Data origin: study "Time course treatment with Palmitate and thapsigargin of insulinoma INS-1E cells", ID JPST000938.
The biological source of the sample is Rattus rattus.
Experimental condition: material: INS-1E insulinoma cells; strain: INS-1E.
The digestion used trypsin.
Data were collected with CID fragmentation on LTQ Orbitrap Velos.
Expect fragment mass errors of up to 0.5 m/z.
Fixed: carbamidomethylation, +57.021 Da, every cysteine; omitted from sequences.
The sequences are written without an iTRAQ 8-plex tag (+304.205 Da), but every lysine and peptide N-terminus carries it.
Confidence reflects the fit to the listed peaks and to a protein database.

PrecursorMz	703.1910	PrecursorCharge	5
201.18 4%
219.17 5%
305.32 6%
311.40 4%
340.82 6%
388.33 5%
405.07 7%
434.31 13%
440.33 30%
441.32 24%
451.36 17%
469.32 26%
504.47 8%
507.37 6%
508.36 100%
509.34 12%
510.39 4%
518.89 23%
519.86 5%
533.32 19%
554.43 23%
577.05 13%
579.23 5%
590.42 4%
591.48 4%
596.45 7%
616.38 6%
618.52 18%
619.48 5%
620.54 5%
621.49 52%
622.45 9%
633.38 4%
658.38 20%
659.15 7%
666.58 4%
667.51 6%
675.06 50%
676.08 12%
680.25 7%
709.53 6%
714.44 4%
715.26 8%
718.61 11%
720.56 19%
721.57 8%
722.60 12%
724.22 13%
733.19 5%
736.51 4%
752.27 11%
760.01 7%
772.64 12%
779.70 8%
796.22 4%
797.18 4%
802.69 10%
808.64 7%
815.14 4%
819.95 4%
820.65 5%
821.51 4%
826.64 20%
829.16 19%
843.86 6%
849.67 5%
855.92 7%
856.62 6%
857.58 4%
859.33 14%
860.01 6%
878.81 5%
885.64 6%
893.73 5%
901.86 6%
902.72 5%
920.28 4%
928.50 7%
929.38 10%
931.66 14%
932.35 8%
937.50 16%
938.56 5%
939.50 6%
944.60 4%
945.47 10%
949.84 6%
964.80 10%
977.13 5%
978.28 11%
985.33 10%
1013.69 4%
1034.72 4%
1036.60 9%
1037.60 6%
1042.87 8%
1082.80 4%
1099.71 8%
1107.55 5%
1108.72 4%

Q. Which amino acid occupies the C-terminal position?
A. Lysine, i.e. K.

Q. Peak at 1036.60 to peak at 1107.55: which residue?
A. Observed 70.95, residue mass 71.04, matched to alanine (A).

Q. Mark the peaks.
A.
| m/z | ion |
|---|---|
| 451.36 | y(1)+ |
| 508.36 | y(2)+ |
| 621.49 | y(3)+ |
| 720.56 | y(4)+ |
| 577.05 | y(5)++ |
| 715.26 | y(7)++ |
| 1082.80 | y(13)++ |
| 802.69 | y(15)+++ |
| 859.33 | y(17)+++ |
| 434.31 | b(1)+ |
| 533.32 | b(2)+ |
| 937.50 | b(5)+ |
| 1036.60 | b(6)+ |
| 1107.55 | b(7)+ |
| 554.43 | b(7)++ |
| 618.52 | b(8)++ |
| 675.06 | b(9)++ |
| 978.28 | b(14)++ |
| 1042.87 | b(15)++ |
| 509.34 | y(2)+ M+1 |
| 622.45 | y(3)+ M+1 |
| 721.57 | y(4)+ M+1 |
| 938.56 | b(5)+ M+1 |
| 1037.60 | b(6)+ M+1 |
| 1108.72 | b(7)+ M+1 |

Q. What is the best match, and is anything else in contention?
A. EVM[Oxidation]QEVAQLSQFDEELYKVIGK (fairly high, 90%)

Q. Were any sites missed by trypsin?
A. Missed cleavages: 1; C-terminal to K18.